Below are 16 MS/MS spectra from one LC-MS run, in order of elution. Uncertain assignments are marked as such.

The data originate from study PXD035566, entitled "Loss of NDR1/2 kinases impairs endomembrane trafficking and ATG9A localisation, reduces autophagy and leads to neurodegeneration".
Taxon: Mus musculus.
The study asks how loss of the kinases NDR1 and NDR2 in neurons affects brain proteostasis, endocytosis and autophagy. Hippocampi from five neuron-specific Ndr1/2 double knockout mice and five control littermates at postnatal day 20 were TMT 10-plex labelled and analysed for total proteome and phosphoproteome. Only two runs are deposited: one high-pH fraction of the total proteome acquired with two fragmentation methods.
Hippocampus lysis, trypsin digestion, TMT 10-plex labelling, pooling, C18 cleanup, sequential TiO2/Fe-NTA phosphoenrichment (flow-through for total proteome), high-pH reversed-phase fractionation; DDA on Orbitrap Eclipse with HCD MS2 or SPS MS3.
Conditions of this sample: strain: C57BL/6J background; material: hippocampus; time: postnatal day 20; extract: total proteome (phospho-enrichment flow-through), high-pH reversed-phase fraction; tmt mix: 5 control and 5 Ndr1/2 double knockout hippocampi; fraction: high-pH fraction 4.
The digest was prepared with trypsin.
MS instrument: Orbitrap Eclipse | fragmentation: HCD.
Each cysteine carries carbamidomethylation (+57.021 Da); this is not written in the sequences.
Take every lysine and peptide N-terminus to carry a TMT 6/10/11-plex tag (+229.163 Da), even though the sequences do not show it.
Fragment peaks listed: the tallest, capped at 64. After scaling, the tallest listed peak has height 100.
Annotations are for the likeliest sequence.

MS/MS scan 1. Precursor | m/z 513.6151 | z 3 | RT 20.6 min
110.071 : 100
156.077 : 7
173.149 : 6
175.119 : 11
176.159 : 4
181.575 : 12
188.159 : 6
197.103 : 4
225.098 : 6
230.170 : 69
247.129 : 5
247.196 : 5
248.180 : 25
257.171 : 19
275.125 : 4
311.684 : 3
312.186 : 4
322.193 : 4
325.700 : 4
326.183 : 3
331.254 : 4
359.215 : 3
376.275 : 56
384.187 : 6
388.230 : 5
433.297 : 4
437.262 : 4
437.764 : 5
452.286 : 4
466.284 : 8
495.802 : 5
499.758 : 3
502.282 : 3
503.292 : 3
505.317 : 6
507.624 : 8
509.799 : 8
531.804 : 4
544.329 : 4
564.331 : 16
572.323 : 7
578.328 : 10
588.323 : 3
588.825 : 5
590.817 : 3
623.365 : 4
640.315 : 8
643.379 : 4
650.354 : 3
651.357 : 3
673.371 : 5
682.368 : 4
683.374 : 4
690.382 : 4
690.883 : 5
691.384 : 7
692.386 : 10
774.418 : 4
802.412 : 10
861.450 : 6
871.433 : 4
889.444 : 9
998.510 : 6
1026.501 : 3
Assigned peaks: no assignments
Putative peptide: unidentified

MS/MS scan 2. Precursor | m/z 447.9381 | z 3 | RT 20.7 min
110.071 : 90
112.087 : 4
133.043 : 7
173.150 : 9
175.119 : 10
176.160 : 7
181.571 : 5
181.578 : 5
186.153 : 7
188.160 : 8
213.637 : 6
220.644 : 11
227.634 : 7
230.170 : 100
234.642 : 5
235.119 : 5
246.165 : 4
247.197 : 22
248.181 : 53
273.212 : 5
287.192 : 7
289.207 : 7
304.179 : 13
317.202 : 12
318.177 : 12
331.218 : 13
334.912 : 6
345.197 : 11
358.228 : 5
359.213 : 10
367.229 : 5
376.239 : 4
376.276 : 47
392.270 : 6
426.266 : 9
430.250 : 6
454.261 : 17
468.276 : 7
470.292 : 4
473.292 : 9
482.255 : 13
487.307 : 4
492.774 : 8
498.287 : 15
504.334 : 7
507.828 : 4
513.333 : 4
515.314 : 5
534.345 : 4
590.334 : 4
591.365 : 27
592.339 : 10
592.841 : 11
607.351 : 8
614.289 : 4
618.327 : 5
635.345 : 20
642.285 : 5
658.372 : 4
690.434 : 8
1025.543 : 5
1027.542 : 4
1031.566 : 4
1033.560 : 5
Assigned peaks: immonium H 110.07 | immonium R-NH3 112.09 | tag ion 230.17 | b3-NH3^2+ 318.18 | a1 331.22 | b1 359.21 | y1 376.28 | y2-NH3 487.31 | b2-NH3 498.29 | y2 504.33 | b2 515.31 | y3 591.37 | b3-NH3 635.35 | y4 690.43
Putative peptide: ERHVSQK (probable)
Intensity explained: 47%

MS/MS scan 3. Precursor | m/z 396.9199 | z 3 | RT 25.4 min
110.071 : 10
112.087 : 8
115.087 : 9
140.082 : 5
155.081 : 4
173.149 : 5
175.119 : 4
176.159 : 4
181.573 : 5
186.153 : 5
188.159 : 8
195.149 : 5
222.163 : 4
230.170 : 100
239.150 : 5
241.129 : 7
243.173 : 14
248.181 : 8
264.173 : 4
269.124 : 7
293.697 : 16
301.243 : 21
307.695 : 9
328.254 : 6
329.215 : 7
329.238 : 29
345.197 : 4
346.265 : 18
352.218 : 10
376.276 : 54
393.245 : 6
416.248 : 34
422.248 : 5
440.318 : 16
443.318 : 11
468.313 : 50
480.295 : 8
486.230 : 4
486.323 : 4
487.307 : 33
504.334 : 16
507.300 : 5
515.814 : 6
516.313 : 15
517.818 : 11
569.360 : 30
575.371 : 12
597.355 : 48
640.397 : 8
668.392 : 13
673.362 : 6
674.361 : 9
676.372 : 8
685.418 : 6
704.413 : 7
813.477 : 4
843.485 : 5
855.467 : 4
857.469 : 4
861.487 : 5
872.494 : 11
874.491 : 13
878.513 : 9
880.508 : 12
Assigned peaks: no assignments
Putative peptide: unassigned

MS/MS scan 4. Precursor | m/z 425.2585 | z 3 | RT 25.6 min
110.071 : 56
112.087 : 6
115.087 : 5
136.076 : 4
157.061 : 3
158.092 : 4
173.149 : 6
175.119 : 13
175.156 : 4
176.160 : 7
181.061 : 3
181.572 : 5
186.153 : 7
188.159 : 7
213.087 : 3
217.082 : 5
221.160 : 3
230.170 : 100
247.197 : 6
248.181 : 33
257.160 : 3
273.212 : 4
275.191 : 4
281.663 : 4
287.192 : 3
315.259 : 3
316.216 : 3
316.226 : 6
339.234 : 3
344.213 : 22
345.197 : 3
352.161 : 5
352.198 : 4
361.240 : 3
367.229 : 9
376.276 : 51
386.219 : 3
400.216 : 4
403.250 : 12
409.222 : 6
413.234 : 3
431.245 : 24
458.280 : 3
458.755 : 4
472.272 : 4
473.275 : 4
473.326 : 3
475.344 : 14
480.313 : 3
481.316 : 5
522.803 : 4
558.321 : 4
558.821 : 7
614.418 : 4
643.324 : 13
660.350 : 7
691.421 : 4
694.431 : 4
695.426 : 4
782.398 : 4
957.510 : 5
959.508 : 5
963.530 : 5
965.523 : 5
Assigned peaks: immonium R-NH3 112.09 | tag ion 230.17 | a1 316.22 | y3^2+ 316.23 | b1 344.21 | y1 376.28 | b5^2+ 400.22 | a2 403.25 | b2-H2O 413.23 | b2 431.25 | y2 475.34 | y3-NH3 614.42 | b4 643.32 | b5-NH3 782.40
Putative peptide: NSPDRVK (probable)
Intensity explained: 46%

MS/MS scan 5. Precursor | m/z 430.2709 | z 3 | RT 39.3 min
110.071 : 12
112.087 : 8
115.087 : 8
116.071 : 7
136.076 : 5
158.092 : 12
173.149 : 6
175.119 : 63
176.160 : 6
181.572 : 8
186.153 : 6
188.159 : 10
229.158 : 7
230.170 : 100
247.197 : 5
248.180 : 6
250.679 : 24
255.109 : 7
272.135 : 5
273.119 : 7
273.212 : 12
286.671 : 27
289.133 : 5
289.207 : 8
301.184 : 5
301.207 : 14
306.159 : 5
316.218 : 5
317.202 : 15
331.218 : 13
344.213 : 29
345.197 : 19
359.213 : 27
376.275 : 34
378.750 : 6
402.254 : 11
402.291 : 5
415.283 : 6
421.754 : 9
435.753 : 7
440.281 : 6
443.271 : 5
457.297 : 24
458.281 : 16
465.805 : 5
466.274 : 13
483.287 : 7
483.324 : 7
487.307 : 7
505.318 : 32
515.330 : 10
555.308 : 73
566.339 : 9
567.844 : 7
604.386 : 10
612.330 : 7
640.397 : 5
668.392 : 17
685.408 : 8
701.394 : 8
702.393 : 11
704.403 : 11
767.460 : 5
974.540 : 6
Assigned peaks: immonium R-NH3 112.09 | b2^2+ 229.16 | tag ion 230.17 | a1 273.21 | b3^2+ 286.67 | b1 301.21 | y1 376.28 | b2-NH3 440.28 | y2-H2O 487.31 | y2 505.32 | b3-NH3 555.31 | y3 604.39 | b4-NH3 668.39 | b5-NH3 767.46
Putative peptide: ARDLVEK (probable)
Intensity explained: 40%

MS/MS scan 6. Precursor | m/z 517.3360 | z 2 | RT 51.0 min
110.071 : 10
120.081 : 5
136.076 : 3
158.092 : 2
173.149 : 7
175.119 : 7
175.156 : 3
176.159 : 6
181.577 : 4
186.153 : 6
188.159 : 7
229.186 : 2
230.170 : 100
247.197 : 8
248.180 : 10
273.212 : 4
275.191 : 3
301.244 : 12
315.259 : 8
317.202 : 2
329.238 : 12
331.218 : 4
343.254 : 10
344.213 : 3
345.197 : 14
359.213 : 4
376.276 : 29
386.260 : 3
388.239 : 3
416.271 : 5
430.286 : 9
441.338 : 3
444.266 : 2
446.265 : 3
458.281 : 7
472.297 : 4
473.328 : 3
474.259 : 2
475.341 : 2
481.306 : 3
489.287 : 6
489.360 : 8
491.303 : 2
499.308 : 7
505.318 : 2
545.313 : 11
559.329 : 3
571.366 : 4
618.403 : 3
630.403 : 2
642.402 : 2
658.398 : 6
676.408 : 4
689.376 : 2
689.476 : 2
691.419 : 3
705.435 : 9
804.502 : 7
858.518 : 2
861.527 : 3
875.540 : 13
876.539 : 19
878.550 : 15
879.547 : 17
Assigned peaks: no assignments
Putative peptide: not identified

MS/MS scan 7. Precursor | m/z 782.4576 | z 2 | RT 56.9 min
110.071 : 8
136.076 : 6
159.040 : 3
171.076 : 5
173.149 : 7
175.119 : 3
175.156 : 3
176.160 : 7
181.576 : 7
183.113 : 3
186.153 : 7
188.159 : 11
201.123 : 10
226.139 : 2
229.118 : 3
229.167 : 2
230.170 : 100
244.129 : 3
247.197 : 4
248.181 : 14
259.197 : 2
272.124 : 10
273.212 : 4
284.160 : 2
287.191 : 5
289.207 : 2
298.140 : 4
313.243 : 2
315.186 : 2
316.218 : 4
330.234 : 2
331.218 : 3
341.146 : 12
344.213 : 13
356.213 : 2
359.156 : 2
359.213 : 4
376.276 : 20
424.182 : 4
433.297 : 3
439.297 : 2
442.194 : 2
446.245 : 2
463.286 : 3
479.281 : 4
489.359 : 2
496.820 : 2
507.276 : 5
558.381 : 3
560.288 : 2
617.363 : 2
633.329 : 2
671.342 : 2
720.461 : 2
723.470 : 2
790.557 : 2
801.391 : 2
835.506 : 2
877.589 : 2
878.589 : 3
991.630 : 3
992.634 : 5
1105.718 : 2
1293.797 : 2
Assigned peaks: no assignments
Putative peptide: unassigned

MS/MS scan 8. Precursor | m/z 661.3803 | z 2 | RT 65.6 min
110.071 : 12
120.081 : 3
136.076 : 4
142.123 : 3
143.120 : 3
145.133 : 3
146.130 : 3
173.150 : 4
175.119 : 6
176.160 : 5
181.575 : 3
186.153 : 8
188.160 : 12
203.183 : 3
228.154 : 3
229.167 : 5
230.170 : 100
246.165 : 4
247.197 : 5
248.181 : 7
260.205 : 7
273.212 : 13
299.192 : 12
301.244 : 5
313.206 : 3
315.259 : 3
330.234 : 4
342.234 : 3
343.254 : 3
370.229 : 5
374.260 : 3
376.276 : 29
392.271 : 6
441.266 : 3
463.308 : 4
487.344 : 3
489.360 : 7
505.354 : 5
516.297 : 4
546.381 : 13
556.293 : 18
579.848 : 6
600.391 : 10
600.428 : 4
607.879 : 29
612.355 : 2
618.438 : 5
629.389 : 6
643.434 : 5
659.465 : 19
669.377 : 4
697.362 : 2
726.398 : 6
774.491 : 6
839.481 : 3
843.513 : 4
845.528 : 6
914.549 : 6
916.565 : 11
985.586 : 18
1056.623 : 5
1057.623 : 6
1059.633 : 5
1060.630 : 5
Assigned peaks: tag ion 230.17 | a1 315.26 | b1 343.25 | y1 376.28 | b4-NH3 612.36 | b4 629.39 | b5-H2O 726.40
Putative peptide: LAQSDMAK (outside chance)

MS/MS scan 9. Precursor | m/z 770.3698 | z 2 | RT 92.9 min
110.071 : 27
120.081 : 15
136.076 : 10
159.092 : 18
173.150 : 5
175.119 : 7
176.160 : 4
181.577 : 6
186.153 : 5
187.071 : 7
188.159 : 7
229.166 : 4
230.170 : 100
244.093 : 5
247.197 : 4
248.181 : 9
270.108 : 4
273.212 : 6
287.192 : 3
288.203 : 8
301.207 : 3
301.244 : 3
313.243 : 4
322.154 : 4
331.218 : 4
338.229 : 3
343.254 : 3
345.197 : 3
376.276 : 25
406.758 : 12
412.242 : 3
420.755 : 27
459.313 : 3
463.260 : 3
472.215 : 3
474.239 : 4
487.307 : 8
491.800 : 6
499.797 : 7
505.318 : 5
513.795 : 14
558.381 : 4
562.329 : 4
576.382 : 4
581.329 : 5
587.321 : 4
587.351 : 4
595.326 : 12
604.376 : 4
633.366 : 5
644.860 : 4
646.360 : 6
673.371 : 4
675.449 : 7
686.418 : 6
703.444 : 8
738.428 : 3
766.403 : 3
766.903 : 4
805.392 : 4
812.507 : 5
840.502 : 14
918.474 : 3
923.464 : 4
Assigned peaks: no assignments
Putative peptide: not identified

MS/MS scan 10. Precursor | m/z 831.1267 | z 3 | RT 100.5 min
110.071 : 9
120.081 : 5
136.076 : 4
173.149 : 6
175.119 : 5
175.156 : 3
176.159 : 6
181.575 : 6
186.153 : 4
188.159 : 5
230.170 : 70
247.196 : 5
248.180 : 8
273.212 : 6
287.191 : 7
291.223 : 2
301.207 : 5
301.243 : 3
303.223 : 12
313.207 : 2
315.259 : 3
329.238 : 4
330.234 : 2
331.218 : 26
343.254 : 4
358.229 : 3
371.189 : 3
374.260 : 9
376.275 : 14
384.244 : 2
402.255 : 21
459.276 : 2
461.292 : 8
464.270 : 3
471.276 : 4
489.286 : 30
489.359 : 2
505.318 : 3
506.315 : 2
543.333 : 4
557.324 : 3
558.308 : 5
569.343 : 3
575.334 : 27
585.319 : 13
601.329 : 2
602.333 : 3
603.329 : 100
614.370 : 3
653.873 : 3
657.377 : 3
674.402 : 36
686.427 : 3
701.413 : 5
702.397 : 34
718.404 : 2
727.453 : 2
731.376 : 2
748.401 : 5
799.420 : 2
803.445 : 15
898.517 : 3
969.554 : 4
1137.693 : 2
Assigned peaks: immonium F 120.08 | immonium Y 136.08 | tag ion 230.17 | y1 376.28 | y2 505.32 | b7^2+ 653.87 | b9^2+ 799.42
Putative peptide: FKVESEQQYFEIEK (uncertain)

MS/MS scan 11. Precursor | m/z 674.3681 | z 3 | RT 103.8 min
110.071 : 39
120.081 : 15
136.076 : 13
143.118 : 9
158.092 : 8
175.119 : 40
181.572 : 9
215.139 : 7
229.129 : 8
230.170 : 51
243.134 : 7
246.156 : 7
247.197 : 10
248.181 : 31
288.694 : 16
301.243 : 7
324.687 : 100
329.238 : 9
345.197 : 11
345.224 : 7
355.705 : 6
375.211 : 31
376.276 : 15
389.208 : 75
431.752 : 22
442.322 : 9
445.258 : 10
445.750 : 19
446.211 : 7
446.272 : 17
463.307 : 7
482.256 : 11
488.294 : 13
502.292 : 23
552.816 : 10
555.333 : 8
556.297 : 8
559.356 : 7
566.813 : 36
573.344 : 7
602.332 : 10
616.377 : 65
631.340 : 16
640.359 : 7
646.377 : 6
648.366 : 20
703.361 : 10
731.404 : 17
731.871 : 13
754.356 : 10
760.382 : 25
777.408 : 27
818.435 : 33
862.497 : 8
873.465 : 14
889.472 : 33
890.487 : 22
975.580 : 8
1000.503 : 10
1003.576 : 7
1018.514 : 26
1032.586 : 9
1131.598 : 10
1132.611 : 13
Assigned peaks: y1-NH3 158.09 | y1 175.12 | y2-NH3 229.13 | tag ion 230.17 | y2 246.16 | y3 345.22 | y4 446.27 | y6 616.38
Putative peptide: TVM[+15.9949]VTGDNLQTAVTVAR (favoured)

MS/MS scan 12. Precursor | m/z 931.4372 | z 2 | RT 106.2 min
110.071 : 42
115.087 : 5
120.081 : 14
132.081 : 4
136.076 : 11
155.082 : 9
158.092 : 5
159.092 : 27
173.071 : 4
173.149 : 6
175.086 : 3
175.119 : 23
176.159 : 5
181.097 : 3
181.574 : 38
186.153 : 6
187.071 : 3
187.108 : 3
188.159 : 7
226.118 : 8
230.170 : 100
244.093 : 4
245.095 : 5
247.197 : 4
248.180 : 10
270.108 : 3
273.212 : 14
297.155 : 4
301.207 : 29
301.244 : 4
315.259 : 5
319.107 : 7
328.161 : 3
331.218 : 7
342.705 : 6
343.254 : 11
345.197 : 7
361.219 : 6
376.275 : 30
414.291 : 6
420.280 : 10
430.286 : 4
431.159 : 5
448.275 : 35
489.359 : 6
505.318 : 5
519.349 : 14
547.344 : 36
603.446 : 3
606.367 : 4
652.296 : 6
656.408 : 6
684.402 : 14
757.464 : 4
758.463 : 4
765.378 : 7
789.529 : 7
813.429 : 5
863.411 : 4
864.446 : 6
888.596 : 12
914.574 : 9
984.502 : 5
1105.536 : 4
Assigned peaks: no assignments
Putative peptide: no confident match

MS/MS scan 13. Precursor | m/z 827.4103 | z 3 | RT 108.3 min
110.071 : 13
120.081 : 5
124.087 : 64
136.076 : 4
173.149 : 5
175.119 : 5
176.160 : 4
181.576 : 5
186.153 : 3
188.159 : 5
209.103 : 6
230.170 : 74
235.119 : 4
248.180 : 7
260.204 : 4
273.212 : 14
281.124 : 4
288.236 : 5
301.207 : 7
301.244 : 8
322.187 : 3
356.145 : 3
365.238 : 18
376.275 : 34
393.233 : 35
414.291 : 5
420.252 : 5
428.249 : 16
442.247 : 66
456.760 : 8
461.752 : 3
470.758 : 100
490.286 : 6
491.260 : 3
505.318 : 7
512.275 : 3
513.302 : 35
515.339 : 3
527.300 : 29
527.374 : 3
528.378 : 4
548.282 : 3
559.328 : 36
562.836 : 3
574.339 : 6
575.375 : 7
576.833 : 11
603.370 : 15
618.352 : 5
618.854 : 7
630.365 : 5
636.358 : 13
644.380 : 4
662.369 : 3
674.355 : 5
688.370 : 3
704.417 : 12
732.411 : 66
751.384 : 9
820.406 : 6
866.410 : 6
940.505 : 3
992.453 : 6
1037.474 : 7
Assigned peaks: no assignments
Putative peptide: no reliable match

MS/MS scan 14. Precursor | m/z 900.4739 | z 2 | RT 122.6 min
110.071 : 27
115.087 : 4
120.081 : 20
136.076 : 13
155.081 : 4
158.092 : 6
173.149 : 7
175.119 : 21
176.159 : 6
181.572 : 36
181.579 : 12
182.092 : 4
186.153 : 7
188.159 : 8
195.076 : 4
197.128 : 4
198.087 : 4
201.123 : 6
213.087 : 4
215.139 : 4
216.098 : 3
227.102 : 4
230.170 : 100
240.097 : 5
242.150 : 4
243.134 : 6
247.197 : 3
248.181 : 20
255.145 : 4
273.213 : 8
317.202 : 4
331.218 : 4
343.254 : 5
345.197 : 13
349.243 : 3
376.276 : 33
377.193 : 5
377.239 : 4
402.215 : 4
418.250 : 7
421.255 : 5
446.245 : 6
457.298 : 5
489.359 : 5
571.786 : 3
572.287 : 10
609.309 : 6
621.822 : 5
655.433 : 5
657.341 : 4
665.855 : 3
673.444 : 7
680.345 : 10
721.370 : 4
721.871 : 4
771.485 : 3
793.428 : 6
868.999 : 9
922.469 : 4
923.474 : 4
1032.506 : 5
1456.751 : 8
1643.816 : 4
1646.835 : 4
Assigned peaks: immonium F 120.08 | immonium Y 136.08 | y1-NH3 158.09 | y1 175.12 | tag ion 230.17 | a1 317.20 | b1 345.20 | a2 418.25 | y3 421.26 | b2 446.25 | b3 609.31 | b4 680.35 | b5 793.43 | b6 922.47
Putative peptide: DTYALEQSLEFVR (favoured)

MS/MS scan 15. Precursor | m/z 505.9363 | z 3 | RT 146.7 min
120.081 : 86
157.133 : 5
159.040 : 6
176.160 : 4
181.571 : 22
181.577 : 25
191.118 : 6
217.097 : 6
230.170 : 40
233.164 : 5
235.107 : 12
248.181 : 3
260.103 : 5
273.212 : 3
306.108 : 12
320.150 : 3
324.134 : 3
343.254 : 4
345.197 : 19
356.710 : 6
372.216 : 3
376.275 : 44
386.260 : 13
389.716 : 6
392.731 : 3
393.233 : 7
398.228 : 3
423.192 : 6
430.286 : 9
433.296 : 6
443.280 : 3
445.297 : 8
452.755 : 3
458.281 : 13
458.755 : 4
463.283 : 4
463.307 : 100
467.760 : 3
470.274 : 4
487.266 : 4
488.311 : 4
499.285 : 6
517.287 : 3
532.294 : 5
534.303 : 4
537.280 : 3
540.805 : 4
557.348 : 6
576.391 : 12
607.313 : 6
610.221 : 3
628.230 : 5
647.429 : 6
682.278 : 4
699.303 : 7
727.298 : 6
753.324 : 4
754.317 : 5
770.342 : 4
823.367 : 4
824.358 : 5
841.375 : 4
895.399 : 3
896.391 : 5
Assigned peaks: no assignments
Putative peptide: no peptide assigned

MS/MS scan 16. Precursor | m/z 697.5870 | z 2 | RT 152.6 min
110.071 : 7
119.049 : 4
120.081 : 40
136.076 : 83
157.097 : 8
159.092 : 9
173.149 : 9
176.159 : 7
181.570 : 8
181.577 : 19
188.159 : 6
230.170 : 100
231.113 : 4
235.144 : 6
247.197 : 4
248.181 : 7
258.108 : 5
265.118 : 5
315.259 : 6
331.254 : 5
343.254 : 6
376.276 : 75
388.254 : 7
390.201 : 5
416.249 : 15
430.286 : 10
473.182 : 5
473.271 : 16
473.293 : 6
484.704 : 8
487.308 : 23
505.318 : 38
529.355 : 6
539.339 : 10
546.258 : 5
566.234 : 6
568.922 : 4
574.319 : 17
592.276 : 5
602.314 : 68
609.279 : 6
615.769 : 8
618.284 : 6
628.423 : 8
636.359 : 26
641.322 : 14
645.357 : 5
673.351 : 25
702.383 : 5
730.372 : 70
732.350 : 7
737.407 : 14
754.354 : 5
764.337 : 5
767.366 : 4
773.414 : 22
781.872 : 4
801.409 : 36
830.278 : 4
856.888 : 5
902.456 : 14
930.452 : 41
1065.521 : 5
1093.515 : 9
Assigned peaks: no assignments
Putative peptide: unknown